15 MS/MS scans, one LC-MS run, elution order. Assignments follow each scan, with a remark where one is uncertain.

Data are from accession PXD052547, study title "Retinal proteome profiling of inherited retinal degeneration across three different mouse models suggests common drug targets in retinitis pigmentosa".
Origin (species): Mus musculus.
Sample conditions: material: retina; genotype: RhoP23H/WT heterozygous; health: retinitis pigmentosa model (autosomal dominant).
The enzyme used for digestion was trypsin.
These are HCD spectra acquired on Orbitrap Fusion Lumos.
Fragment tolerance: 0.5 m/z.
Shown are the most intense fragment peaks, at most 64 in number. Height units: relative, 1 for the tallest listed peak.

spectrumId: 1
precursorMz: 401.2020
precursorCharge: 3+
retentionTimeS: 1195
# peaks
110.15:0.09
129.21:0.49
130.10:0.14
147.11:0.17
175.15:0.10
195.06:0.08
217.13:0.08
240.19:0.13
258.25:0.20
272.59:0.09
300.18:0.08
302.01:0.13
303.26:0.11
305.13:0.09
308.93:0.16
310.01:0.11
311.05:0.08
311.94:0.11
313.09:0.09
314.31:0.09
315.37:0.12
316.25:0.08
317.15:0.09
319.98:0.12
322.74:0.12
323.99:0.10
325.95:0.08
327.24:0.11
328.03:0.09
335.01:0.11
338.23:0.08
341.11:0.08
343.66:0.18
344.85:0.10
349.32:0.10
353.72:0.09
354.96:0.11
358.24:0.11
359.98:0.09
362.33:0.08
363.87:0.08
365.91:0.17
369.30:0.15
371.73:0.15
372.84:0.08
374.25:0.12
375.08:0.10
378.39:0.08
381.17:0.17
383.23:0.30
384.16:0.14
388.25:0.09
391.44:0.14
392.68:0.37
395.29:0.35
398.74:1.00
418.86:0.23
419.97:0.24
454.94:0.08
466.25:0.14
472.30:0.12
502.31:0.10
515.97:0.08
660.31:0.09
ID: TRLSGYETM(ox)K 70%
Precursor neutral mass: 1200.584 Da
What each peak is:
129.21  y1-H2O
147.11  y1
240.19  b2-H2O
258.25  b2 or b5++
363.87  y6-H2O++
395.29  y3
454.94  b8++

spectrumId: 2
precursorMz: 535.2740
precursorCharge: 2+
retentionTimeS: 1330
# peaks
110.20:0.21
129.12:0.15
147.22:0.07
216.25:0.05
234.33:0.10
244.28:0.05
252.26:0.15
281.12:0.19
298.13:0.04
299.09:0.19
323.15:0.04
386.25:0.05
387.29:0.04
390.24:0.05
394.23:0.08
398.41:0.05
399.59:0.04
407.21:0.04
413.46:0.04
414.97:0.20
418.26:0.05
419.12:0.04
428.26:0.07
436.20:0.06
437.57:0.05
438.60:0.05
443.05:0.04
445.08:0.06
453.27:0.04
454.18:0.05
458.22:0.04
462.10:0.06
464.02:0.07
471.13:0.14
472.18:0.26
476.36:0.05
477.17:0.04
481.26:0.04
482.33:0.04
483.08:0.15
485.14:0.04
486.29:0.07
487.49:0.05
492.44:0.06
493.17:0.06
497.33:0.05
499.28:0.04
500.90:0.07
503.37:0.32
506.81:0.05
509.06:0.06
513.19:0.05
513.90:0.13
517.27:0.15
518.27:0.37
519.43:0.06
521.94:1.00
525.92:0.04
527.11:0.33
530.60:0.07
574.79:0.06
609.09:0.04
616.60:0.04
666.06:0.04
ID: HNAASQNISK 99%
Intensity explained: 10%; Precursor neutral mass: 1068.533 Da
What each peak is:
129.12  y1-H2O
147.22  y1
216.25  y2-H2O
234.33  y2
252.26  b2
323.15  b3
394.23  b4
481.26  b5

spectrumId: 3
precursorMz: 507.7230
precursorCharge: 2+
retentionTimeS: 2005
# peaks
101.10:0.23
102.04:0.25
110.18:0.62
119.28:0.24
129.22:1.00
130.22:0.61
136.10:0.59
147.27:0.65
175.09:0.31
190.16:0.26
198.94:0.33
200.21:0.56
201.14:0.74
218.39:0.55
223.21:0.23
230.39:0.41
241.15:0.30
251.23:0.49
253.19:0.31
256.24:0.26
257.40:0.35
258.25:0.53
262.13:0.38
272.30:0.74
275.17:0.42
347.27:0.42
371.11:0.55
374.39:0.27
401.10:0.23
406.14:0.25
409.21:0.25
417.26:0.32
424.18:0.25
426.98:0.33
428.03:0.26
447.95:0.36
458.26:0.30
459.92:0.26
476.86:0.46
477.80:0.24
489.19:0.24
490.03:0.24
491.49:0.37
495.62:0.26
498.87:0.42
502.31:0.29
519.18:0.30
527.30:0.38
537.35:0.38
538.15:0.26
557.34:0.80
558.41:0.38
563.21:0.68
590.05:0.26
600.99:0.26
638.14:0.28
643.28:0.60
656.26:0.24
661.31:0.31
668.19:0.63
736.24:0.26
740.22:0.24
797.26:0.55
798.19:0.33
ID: GC(cam)EMYVQK 99%
Intensity explained: 23%; Precursor neutral mass: 1013.431 Da
What each peak is:
136.10  imm. Y
147.27  y1
190.16  a2
200.21  b2-H2O
275.17  y2
347.27  b3
374.39  y3
498.87  precursor-H2O++
537.35  y4
668.19  y5
740.22  b6
797.26  y6
798.19  y6 M+1

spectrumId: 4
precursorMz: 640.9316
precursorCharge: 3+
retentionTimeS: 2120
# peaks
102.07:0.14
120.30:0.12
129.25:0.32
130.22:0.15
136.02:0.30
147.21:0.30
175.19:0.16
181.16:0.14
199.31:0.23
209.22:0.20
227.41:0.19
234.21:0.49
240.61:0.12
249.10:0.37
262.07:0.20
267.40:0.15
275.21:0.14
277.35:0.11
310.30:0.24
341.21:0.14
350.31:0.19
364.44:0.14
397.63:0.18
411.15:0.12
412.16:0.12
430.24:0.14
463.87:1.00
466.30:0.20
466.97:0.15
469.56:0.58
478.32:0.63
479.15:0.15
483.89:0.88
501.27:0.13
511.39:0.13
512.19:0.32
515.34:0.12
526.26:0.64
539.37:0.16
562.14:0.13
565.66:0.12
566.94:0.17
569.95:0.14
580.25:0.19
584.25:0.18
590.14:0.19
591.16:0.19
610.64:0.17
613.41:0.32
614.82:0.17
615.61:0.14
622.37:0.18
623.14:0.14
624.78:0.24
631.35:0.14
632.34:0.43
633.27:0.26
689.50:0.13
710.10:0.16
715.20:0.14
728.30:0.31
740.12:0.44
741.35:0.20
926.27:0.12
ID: EHYHC(cam)LDPEC(cam)NYQR 99%
Intensity explained: 26%; Precursor neutral mass: 1919.773 Da
What each peak is:
102.07  a1
136.02  imm. Y
175.19  y1
249.10  b2-H2O
430.24  b3
466.30  y3
478.32  b7++
483.89  y7++
580.25  y4
591.16  b9++
728.30  b11++
740.12  y5

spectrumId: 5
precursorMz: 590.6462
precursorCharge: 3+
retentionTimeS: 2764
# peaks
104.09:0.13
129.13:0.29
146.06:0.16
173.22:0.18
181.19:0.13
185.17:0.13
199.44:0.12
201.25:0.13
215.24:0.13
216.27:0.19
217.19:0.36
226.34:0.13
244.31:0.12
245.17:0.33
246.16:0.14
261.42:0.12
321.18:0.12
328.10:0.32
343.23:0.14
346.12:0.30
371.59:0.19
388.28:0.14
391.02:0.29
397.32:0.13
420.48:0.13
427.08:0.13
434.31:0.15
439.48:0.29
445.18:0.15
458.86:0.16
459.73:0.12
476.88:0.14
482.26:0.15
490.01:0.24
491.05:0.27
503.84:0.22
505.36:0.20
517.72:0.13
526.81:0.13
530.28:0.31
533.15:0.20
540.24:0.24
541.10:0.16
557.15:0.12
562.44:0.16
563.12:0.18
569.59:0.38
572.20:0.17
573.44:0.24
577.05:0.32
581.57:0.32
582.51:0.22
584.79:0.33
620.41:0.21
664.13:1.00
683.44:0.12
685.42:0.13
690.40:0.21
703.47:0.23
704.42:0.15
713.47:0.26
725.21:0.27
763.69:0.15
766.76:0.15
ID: TSTTTKASNAAKASTTTK 45%
Precursor neutral mass: 1768.917 Da
What each peak is:
129.13  y1-H2O
482.26  b10++
517.72  b11++
540.24  y11++
581.57  b12++
584.79  precursor-H2O+++
620.41  b6
690.40  y14++

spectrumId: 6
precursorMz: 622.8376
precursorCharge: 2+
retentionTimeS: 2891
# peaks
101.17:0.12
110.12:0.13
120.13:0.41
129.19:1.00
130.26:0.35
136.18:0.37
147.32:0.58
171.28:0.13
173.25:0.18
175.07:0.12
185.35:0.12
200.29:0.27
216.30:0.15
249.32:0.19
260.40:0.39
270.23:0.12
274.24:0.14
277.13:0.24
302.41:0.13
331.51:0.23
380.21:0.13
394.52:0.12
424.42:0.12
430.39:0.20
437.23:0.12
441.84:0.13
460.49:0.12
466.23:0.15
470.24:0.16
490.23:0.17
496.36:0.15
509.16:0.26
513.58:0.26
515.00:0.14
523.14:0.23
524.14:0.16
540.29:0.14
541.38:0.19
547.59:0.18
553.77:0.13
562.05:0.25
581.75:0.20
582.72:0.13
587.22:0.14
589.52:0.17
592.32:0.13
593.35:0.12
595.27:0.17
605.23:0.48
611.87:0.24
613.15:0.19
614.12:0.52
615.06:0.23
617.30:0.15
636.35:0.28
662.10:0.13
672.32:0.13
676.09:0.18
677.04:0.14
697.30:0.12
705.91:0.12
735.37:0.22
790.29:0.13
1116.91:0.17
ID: KYSSWYVALK 99%
Intensity explained: 29%; Precursor neutral mass: 1243.661 Da
What each peak is:
101.17  a1
129.19  y1-H2O
136.18  imm. Y
147.32  y1
260.40  y2
274.24  b2-H2O
331.51  y3
430.39  y4
466.23  b4
614.12  precursor-H2O++
1116.91  y9

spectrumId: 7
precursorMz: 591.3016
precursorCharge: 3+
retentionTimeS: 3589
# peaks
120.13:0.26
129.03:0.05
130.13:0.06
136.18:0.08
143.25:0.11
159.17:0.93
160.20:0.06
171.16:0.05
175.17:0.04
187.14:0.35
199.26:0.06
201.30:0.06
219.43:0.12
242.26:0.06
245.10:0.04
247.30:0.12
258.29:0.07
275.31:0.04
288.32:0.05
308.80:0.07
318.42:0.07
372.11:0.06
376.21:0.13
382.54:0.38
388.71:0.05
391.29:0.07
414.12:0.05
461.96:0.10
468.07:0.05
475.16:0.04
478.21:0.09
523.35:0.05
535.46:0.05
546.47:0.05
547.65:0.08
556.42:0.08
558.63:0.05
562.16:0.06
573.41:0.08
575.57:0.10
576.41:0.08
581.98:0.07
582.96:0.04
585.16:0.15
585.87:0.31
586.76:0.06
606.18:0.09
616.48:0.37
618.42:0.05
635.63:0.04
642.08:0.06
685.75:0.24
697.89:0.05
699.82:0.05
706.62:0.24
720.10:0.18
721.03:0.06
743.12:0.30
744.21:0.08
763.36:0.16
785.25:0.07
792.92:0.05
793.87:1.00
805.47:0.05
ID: SVTDSIRDEYAFLQK 85%
Intensity explained: 43%; Precursor neutral mass: 1770.883 Da
What each peak is:
120.13  imm. F
136.18  imm. Y
159.17  a2
187.14  b2
275.31  y2
535.46  y4
585.16  y9++ or b6-H2O
606.18  y5
642.08  y10++
685.75  y11++
743.12  y12++
793.87  y13++

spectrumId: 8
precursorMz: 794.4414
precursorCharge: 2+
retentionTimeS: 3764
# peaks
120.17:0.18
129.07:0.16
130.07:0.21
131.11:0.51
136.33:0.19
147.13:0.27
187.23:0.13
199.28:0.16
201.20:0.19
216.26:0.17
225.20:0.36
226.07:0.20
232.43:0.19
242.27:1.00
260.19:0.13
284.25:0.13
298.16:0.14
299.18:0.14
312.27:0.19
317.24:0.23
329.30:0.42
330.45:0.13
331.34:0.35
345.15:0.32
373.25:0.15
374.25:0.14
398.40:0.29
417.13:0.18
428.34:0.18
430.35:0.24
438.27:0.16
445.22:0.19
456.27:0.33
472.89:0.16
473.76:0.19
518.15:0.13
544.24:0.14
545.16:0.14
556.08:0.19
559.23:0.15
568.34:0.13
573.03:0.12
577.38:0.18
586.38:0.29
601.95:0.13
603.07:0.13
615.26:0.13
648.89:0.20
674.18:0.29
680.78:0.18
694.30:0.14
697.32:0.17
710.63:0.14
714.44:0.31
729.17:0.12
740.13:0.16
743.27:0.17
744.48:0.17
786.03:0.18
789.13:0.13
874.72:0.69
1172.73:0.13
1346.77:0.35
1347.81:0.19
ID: LQSSGIQPEAFVALK 99%
Intensity explained: 45%; Precursor neutral mass: 1586.868 Da
What each peak is:
120.17  imm. F
147.13  y1
225.20  b2-NH3
242.27  b2
260.19  y2
312.27  b3-NH3
329.30  b3
331.34  y3
430.35  y4
445.22  a5
456.27  b5-NH3
568.34  b6-H2O
577.38  y5
586.38  b6
674.18  y13++
714.44  b7
874.72  y8
1172.73  y11
1346.77  y13
1347.81  y13 M+1

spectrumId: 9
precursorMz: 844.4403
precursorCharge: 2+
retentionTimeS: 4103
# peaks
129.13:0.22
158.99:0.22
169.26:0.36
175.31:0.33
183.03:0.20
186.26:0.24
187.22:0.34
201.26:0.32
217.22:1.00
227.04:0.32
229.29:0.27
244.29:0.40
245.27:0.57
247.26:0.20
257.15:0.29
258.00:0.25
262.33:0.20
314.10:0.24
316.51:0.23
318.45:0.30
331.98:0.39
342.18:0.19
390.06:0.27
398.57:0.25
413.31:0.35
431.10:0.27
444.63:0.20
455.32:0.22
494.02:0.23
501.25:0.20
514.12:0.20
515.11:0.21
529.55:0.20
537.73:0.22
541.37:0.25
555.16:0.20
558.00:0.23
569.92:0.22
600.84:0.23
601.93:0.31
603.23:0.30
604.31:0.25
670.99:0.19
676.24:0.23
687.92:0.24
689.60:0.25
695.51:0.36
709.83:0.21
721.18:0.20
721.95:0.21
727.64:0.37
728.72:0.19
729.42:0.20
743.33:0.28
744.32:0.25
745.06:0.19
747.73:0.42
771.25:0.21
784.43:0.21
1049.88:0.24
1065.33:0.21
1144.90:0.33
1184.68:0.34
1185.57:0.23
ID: LMSVLSLC(cam)GPESGLPK 99%
Intensity explained: 27%; Precursor neutral mass: 1686.866 Da
What each peak is:
129.13  y1-H2O
217.22  a2
244.29  y2
245.27  b2
331.98  b3
413.31  b4-H2O
431.10  b4
501.25  y5
529.55  y10++
727.64  y7
728.72  y7 M+1
784.43  y8
1144.90  y11

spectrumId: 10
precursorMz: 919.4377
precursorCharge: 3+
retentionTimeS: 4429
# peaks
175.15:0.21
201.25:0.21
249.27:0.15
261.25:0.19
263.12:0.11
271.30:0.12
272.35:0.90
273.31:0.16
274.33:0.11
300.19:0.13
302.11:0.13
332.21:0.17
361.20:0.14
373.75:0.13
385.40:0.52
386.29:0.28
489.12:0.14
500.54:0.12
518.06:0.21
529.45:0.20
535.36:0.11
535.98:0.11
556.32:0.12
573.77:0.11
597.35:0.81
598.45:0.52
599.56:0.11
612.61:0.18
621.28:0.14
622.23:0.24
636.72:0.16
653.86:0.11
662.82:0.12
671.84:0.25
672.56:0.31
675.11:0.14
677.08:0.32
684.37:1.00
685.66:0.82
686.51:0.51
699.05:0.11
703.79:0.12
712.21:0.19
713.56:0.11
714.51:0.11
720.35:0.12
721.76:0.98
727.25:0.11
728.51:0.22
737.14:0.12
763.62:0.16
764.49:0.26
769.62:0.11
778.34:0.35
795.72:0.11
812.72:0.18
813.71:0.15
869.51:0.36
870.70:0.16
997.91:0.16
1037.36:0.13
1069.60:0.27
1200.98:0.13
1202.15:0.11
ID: (ac)-DIGIGVSGQEGMQAVMASDFAISQFR 45%; LKSGNVSMIISSMAC(cam)ASEGREGEEGR as its M+1 isotope 10%
The fragments do not clearly separate these candidates.
Precursor neutral mass: 2755.291 Da
What each peak is for the leading candidate:
175.15  y1
300.19  a3
361.20  y6++
535.98  y9++
597.35  b6
684.37  b7
721.76  y13++
869.51  b9
870.70  b9 M+1

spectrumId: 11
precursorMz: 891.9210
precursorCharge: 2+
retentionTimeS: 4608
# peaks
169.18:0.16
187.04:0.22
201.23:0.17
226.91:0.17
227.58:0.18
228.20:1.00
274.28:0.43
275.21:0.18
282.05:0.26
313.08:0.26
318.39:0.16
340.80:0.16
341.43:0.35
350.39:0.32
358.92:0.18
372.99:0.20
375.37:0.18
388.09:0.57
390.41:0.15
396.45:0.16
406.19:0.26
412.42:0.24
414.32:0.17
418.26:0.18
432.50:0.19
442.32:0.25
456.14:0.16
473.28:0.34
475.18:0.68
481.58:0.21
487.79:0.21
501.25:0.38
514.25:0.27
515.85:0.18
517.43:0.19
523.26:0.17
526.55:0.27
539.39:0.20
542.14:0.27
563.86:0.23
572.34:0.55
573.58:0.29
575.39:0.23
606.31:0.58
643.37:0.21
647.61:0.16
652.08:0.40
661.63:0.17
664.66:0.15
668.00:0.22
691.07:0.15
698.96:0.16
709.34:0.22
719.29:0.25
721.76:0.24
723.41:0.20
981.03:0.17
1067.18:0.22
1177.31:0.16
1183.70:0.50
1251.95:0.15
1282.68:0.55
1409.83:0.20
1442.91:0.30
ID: GGILC(cam)VDSFDIMGDGVK 99%
Intensity explained: 33%; Precursor neutral mass: 1781.827 Da
What each peak is:
228.20  b3
341.43  b4
418.26  y4
473.28  a5
475.18  y5
501.25  b5
572.34  a6
606.31  y6
719.29  y7
1183.70  y11
1282.68  y12
1442.91  y13

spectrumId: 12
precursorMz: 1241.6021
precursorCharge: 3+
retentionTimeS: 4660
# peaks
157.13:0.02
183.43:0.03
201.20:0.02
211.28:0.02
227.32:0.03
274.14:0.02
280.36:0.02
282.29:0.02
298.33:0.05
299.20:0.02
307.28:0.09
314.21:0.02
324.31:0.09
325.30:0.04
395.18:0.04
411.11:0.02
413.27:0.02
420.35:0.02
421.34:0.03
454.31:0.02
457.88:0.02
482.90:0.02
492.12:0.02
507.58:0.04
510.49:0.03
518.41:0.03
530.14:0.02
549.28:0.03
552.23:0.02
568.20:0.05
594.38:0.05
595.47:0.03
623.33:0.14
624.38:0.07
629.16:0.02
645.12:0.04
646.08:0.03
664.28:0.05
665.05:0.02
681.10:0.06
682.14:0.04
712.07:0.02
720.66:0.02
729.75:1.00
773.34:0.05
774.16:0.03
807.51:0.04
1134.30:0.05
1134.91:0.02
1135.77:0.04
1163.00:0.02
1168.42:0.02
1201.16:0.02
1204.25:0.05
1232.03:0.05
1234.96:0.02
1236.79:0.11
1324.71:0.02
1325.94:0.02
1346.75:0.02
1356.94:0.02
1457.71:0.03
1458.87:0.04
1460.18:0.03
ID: APMPLLPSPPPPEPESSEDPISPPEPQDLSSSIC(cam)K 90%
Intensity explained: 49%; Precursor neutral mass: 3721.784 Da
What each peak is:
282.29  b3-H2O
307.28  y2
510.49  b5
594.38  y5
623.33  b6
624.38  b6 M+1
664.28  y6-NH3
729.75  y13++
807.51  b8
1324.71  b13
1457.71  y13
1458.87  y27++

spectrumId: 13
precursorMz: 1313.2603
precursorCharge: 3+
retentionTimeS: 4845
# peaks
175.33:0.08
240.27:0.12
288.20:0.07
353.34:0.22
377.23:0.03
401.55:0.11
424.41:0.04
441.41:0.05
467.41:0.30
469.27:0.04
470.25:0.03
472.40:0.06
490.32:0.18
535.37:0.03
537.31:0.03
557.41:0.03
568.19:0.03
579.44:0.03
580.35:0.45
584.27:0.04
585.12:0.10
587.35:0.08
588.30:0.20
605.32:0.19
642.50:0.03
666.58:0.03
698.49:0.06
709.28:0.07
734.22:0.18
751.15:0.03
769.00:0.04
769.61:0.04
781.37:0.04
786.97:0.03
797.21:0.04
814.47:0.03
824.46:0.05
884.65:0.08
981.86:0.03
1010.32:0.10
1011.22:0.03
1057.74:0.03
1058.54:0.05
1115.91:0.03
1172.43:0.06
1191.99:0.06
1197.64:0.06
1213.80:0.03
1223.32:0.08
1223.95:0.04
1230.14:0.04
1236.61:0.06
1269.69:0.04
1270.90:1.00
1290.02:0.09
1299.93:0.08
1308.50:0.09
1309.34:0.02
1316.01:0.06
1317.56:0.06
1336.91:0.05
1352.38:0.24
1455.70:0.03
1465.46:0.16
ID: DPDQQGGAQIPEPC(cam)GTGDPGSAEASGTQDTEPSLWLLR 90%
Intensity explained: 12%; Precursor neutral mass: 3936.759 Da
What each peak is:
175.33  y1
288.20  y2
401.55  y3
584.27  b5
587.35  y4
698.49  b7
884.65  y7
1115.91  y21++
1223.32  y24++
1236.61  b12

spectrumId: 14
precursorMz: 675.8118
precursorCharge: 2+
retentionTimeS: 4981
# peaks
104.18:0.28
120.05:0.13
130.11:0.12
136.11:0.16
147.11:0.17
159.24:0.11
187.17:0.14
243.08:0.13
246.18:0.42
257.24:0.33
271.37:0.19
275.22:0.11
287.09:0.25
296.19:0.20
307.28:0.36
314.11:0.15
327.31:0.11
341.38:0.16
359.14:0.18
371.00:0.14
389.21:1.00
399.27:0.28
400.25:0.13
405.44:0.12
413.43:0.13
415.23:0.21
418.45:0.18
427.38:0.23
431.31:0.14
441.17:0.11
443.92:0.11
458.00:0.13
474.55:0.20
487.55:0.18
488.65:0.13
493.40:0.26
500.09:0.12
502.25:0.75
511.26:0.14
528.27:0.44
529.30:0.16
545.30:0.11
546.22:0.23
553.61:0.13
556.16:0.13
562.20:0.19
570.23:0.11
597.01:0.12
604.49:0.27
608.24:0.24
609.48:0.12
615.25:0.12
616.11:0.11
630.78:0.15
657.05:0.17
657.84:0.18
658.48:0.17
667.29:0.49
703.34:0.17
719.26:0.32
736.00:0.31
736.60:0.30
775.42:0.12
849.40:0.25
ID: (ac)-TMNLLQDWC(cam)K 99%
Intensity explained: 35%; Precursor neutral mass: 1349.609 Da
What each peak is:
104.18  imm. M
130.11  y1-NH3
147.11  y1
159.24  imm. W
257.24  b2-H2O
275.22  b2
307.28  y2
389.21  b3
493.40  y3
502.25  b4
604.49  y9++
608.24  y4
615.25  b5
736.00  y5
849.40  y6

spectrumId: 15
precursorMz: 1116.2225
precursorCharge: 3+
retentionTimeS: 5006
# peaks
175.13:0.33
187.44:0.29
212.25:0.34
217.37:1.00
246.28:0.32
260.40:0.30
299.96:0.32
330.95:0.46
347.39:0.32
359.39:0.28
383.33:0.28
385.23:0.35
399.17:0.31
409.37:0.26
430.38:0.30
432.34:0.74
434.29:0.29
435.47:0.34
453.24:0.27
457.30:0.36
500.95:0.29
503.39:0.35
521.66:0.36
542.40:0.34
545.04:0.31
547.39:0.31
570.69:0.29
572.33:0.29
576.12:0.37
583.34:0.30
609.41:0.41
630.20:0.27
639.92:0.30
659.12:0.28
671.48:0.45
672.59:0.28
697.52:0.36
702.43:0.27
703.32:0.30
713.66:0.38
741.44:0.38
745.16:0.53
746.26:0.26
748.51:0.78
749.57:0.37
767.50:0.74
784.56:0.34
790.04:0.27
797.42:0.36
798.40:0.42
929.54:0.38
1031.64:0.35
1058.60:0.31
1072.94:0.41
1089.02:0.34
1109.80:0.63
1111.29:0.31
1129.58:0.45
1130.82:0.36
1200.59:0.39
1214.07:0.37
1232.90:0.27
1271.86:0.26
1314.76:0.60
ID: MIEEDTEEEEDKASVLGQLASLPGLDLSSLK 90%
Intensity explained: 15%; Precursor neutral mass: 3345.646 Da
What each peak is:
260.40  y2
347.39  y3
434.29  y4
547.39  y5
929.54  y9
1109.80  b20++
1129.58  y11
1200.59  y12
1314.76  y25++